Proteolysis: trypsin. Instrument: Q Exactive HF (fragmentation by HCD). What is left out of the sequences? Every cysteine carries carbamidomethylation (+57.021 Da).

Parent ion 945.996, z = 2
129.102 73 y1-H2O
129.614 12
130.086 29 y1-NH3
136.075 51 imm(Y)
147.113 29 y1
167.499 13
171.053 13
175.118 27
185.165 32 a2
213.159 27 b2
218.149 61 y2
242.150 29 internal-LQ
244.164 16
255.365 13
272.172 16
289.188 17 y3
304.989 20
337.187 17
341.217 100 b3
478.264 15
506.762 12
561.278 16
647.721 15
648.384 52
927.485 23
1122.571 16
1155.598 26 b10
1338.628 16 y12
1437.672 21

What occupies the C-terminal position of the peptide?
Lysine, K.

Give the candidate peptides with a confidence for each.
VLQIVTN[Deamidated]RDDVQGYAAK
How sure: 0.90

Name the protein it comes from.
AP-2 complex subunit alpha-1 (Ap2a1, P17426), residues 465 to 481.